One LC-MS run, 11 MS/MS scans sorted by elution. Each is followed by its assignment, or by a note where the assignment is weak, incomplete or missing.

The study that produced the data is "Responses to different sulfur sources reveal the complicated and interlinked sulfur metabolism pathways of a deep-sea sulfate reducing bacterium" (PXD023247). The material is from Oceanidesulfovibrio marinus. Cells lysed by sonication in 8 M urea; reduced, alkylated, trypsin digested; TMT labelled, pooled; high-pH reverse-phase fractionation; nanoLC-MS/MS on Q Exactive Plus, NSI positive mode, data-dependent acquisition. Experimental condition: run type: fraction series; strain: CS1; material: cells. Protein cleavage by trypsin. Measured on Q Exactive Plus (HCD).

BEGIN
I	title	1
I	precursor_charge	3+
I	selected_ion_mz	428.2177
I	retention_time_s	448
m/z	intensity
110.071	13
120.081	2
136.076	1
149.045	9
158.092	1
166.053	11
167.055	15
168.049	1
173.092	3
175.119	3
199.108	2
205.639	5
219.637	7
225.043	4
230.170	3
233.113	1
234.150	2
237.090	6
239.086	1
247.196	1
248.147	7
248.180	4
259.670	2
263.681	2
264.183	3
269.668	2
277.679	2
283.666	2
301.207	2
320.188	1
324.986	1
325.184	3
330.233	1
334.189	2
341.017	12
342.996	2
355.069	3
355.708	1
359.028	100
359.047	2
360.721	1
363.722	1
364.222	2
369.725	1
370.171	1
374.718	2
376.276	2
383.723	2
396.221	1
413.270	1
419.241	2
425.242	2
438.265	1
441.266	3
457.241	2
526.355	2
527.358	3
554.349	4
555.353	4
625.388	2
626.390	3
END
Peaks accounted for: {"233.113": "y2 +VD", "370.171": "y3 +H", "301.207": "b1 +(+229.16)-A", "438.265": "b2 +H", "219.637": "b2(2+)", "248.147": "b3(2+) +G", "283.666": "b4(2+) +A", "334.189": "b5(2+) +T", "383.723": "b6(2+) +V", "457.241": "b7(2+) +M(+15.99)", "325.184": "b5-H2O(2+)", "374.718": "b6-H2O(2+)", "110.071": "Imm-H", "230.170": "cleaved tag"}
Proposed peptides:
- (+229.16)-AHGATVM(+15.99)HVD (75%)

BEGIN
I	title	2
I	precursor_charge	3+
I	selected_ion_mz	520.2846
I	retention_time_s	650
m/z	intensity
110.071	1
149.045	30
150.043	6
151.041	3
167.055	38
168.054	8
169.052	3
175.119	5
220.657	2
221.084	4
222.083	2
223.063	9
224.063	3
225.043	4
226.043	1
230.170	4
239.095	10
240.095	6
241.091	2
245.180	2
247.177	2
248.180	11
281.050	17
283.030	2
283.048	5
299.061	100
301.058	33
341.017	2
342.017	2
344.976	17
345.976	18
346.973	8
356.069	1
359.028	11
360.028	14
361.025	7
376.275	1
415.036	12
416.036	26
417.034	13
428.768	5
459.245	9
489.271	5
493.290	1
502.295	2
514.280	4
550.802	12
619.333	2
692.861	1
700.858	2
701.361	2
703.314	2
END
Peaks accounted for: {"175.119": "y1 +R", "459.245": "y3 +HF", "703.314": "y5 +EN(+0.98)", "428.768": "b4(2+)", "493.290": "b5(2+) +E", "550.802": "b6(2+) +N(+0.98)", "619.333": "b7(2+) +H", "692.861": "b8(2+) +F", "514.280": "parent-H2O(3+)", "110.071": "Imm-H", "230.170": "cleaved tag"}
Proposed peptides:
- (+229.16)-K(+229.16)GPDEN(+0.98)HFR (55%)

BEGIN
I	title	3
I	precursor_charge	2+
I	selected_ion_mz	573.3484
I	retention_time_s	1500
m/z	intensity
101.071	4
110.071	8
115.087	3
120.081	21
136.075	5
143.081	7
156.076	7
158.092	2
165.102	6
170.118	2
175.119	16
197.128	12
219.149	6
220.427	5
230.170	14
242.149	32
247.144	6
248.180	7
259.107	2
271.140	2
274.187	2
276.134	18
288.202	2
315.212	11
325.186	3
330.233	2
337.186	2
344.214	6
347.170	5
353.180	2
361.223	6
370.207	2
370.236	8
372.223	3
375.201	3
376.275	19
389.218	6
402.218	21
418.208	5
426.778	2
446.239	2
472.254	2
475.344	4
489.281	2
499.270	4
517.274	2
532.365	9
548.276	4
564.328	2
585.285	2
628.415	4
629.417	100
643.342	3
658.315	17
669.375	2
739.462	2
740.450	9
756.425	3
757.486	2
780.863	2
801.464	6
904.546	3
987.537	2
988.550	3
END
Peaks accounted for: {"376.275": "y1 +K(+229.16)", "475.344": "y2 +V", "532.365": "y3 +G", "629.417": "y4 +P", "315.212": "y4(2+)", "904.546": "y6 +FQ", "143.081": "b2 +AA", "242.149": "b3 +V", "389.218": "b4 +F", "517.274": "b5 +Q", "740.450": "y5-NH3", "499.270": "b5-H2O", "115.087": "a2", "361.223": "a4", "489.281": "a5", "219.149": "int. VF-CO", "247.144": "int. VF", "276.134": "int. FQ", "375.201": "int. VFQ", "446.239": "int. AVFQ", "472.254": "int. VFQP", "101.071": "Imm-Q", "120.081": "Imm-F", "230.170": "cleaved tag"}
Proposed peptides:
- AAVFQPGVK(+229.16) (99%)
PTMs: a TMT 6/10/11-plex tag on K9 | Chemical formula: C51[13C]4H89N12[15N]O13

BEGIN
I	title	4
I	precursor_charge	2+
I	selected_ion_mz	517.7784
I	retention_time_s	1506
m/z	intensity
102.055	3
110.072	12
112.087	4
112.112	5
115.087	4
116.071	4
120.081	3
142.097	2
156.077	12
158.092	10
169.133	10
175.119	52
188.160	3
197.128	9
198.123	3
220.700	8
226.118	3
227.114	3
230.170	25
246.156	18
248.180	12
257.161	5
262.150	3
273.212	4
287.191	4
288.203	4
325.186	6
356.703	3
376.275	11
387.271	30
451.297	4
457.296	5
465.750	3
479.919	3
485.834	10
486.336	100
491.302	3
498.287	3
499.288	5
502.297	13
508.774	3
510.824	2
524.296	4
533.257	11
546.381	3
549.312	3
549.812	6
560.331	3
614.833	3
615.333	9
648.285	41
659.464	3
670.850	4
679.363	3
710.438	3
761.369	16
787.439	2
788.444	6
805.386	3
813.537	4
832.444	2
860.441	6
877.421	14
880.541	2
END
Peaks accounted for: {"175.119": "y1 +R", "387.271": "y3 +LV", "502.297": "y4 +D", "287.191": "b1 +(+229.16)-G", "533.257": "b3 +MN(+0.98)", "648.285": "b4 +D", "761.369": "b5 +L", "860.441": "b6 +V", "158.092": "y1-NH3", "257.161": "y2-NH3", "832.444": "a6", "508.774": "parent-H2O(2+)", "112.087": "Imm-R-NH3", "230.170": "cleaved tag"}
Proposed peptides:
- (+229.16)-GMN(+0.98)DLVR (98%)
PTMs: a TMT 6/10/11-plex tag on the N-terminus and deamidation on N3 | Chemical formula: C40[13C]4H76N11[15N]O14S | Protein match: Nucleoid-associated protein DQK91_10165 (DQK91_10165, A0A6P1ZI40) | Protein positions: 3-9 | Protein's organism: Oceanidesulfovibrio marinus

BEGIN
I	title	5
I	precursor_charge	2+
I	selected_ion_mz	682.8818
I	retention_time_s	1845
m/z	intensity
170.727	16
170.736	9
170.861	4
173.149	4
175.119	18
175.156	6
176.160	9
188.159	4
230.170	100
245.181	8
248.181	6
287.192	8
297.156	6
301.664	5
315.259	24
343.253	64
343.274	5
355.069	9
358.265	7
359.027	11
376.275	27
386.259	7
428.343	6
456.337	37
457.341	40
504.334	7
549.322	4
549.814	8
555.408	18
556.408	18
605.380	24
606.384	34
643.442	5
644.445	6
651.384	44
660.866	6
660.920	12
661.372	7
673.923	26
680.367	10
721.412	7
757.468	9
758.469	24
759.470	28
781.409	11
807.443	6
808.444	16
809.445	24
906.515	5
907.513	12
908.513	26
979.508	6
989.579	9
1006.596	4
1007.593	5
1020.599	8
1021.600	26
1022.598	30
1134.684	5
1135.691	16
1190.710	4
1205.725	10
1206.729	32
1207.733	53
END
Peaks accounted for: {"175.119": "y1 +R", "979.508": "y8", "287.192": "b1 +(+229.16)-G", "386.259": "b2 +V", "549.322": "b3 +Y", "680.367": "b4 +M", "781.409": "b5 +T", "358.265": "a2", "230.170": "cleaved tag"}
Proposed peptides:
- (+229.16)-GVYMTPAQIR (75%)

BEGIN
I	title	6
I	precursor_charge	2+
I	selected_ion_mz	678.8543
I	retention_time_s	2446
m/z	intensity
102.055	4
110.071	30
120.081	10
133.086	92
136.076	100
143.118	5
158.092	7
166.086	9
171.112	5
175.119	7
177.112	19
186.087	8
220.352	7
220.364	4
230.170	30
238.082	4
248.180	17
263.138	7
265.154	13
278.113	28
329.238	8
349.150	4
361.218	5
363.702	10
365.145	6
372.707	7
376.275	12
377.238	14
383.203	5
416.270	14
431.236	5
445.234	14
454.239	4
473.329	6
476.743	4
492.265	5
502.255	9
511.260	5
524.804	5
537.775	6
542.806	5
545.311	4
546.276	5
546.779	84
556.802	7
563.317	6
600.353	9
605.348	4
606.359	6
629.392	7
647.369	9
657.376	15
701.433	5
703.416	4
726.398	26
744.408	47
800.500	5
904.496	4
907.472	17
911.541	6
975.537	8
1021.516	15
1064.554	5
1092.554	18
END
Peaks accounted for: {"166.086": "y1 +F", "265.154": "y2 +V", "329.238": "b1 +(+229.16)-V", "416.270": "b2 +S", "600.353": "b4 +PS", "657.376": "b5 +G", "744.408": "b6 +S", "907.472": "b7 +Y", "1021.516": "b8 +N", "1092.554": "b9 +A", "726.398": "b6-H2O", "1064.554": "a9", "349.150": "int. YNA", "365.145": "int. SYN", "120.081": "Imm-F", "136.076": "Imm-Y", "230.170": "cleaved tag"}
Proposed peptides:
- (+229.16)-VSPSGSYNAVF (99%)
PTMs: a TMT 6/10/11-plex tag on the N-terminus | Chemical formula: C59[13C]4H94N13[15N]O19 | Protein match: Uncharacterized protein (DQK91_00650, A0A6P1ZPL1) | Protein positions: 609-619 | Protein's organism: Oceanidesulfovibrio marinus

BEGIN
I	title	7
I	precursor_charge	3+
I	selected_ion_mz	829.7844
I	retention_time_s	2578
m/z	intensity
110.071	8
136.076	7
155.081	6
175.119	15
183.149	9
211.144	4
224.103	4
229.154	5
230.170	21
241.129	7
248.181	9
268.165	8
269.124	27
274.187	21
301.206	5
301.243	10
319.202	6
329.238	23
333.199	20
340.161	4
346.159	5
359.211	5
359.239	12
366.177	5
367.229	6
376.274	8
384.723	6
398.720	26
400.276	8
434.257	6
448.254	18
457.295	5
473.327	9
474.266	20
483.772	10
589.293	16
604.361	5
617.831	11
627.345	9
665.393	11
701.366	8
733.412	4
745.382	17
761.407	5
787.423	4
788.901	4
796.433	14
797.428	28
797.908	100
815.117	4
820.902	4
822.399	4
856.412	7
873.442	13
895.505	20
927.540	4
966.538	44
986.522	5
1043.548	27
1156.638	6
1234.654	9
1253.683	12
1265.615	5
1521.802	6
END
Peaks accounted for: {"175.119": "y1 +R", "359.239": "y3 +LA", "474.266": "y4 +D", "589.293": "y5 +N(+0.98)", "745.382": "y7 +GV", "873.442": "y8 +Q", "986.522": "y9 +I", "1043.548": "y10 +G", "1156.638": "y11 +L", "1253.683": "y12 +P", "627.345": "y12(2+)", "1521.802": "y15 +PGN", "761.407": "y15(2+)", "367.229": "b1 +(+229.16)-H", "665.393": "b4 +QGL", "333.199": "b4(2+)", "796.433": "b5 +M", "398.720": "b5(2+)", "895.505": "b6 +V", "448.254": "b6(2+)", "966.538": "b7 +A", "483.772": "b7(2+)", "1234.654": "b10 +PGN", "617.831": "b10(2+)", "856.412": "y8-NH3", "155.081": "int. PG", "183.149": "int. PL-CO", "211.144": "int. PL", "268.165": "int. VAP", "269.124": "int. PGN", "340.161": "int. APGN", "366.177": "int. PGNP", "110.071": "Imm-H", "230.170": "cleaved tag"}
Proposed peptides:
- (+229.16)-HQGLMVAPGNPLGIQGVN(+0.98)DLAR (99%)
PTMs: a TMT 6/10/11-plex tag on the N-terminus and deamidation on N18 | Chemical formula: C105[13C]4H180N31[15N]O32S

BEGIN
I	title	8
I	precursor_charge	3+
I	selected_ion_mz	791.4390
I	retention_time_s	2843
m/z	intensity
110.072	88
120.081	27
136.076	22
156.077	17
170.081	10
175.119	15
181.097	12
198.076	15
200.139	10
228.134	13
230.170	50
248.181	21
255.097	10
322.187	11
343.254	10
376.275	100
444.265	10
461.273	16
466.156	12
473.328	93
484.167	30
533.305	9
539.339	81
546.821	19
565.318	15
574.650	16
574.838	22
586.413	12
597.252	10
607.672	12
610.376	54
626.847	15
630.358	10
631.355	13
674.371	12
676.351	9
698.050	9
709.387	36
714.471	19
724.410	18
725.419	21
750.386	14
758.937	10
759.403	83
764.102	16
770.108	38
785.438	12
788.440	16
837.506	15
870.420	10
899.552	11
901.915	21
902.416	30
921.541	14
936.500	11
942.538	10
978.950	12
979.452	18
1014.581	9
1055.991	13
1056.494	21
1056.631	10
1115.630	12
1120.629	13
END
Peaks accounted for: {"376.275": "y1 +K(+229.16)", "473.328": "y2 +P", "586.413": "y3 +L", "714.471": "y5 +GA", "899.552": "y7 +GQ", "1014.581": "y8 +D", "1115.630": "y9 +T", "626.847": "y10(2+) +H", "676.351": "b4", "936.500": "b6 +LF", "1120.629": "b8 +LA", "1056.631": "b8-CH4SO", "770.108": "parent-CH4SO(3+)", "785.438": "parent-H2O(3+)", "322.187": "int. LAH", "110.072": "Imm-H", "120.081": "Imm-F", "230.170": "cleaved tag"}
Proposed peptides:
- (+229.16)-M(+15.99)N(+0.98)AILFLAHTDGQGALPK(+229.16) (95%)
PTMs: a TMT 6/10/11-plex tag on the N-terminus, oxidation on M1, deamidation on N2 and a TMT 6/10/11-plex tag on K18 | Chemical formula: C101[13C]8H176N24[15N]2O30S

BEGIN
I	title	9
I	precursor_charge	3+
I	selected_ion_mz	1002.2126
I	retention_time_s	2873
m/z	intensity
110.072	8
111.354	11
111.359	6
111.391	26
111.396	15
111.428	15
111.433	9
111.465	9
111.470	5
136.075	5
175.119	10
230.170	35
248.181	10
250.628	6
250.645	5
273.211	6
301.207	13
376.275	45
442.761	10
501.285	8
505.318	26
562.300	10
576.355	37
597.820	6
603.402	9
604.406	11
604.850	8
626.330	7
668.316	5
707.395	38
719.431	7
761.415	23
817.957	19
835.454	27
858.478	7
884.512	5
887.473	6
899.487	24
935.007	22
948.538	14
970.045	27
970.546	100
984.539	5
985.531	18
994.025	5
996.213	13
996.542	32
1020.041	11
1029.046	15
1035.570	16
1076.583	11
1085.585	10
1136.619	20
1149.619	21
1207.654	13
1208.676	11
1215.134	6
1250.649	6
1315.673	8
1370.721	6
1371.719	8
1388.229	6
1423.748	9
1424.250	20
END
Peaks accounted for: {"376.275": "y1 +K(+229.16)", "505.318": "y2 +E", "576.355": "y3 +A", "707.395": "y4 +M", "835.454": "y5 +Q", "948.538": "y6 +L", "1035.570": "y7 +S", "1136.619": "y8 +T", "1207.654": "y9 +A", "1370.721": "y10 +Y", "301.207": "b1 +(+229.16)-A", "501.285": "b3 +AE", "884.512": "b6 +NLR", "442.761": "b6(2+)", "604.850": "b10(2+)", "761.415": "b13(2+) +PSE", "817.957": "b14(2+) +I", "899.487": "b15(2+) +Y", "935.007": "b16(2+) +A", "985.531": "b17(2+) +T", "1029.046": "b18(2+) +S", "1085.585": "b19(2+) +L", "1149.619": "b20(2+) +Q", "1215.134": "b21(2+) +M", "1250.649": "b22(2+) +A", "1020.041": "b18-H2O(2+)", "1076.583": "b19-H2O(2+)", "273.211": "a1", "996.213": "parent-H2O(3+)", "996.542": "parent-NH3(3+)", "136.075": "Imm-Y", "230.170": "cleaved tag", "1371.719": "y10 13C"}
Proposed peptides:
- (+229.16)-AAENLRPGGIPSEIYATSLQMAEK(+229.16) (99%)
PTMs: a TMT 6/10/11-plex tag on the N-terminus and a TMT 6/10/11-plex tag on K24 | Chemical formula: C126[13C]8H220N32[15N]2O41S

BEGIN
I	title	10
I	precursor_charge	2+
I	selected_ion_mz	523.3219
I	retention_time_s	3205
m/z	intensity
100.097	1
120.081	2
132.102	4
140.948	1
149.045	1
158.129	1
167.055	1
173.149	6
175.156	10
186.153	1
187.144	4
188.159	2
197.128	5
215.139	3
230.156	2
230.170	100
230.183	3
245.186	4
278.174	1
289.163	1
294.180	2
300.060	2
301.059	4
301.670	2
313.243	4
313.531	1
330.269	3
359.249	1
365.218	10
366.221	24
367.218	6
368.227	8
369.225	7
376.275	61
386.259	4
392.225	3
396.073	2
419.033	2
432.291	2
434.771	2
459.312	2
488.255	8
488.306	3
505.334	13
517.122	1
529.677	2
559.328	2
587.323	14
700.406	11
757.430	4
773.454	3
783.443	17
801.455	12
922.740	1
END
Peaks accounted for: {"132.102": "y1 +L", "245.186": "y2 +I", "488.255": "b2 +(+229.16)-EE", "587.323": "b3 +V", "700.406": "b4 +L", "801.455": "b5 +T", "783.443": "b5-H2O", "559.328": "a3", "773.454": "a5", "230.170": "cleaved tag"}
Proposed peptides:
- (+229.16)-EEVLTIL (75%)
- (+229.16)-EEVLTLL (20%)

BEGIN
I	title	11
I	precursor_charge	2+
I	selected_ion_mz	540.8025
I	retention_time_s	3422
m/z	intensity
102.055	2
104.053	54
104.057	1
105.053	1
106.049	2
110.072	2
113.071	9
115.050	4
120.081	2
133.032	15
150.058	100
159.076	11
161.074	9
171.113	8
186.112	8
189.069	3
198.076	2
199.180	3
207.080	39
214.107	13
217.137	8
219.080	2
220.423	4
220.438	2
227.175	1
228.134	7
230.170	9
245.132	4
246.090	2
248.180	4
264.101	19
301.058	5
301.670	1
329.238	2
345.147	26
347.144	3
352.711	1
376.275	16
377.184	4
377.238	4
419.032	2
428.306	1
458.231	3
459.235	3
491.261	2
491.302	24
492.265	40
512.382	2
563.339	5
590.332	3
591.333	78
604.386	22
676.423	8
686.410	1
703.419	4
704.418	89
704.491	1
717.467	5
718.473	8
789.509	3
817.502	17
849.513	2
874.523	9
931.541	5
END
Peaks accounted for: {"150.058": "y1 +M", "207.080": "y2 +G", "264.101": "y3 +G", "377.184": "y4 +I", "377.238": "b1 +(+229.16)-F", "492.265": "b2 +D", "591.333": "b3 +V", "704.418": "b4 +I", "817.502": "b5 +I", "874.523": "b6 +G", "931.541": "b7 +G", "189.069": "y2-H2O", "246.090": "y3-H2O", "686.410": "b4-H2O", "563.339": "a3", "676.423": "a4", "789.509": "a5", "115.050": "int. GG", "171.113": "int. IG", "199.180": "int. II-CO", "227.175": "int. II", "228.134": "int. IGG", "104.053": "Imm-M", "120.081": "Imm-F", "230.170": "cleaved tag"}
Proposed peptides:
- (+229.16)-FDVIIGGM (99%)
PTMs: a TMT 6/10/11-plex tag on the N-terminus | Chemical formula: C47[13C]4H82N9[15N]O13S | Protein match: Amino acid ABC transporter substrate-binding protein (DQK91_17565, A0A6P1ZCS0) | Protein positions: 105-112 | Protein's organism: Oceanidesulfovibrio marinus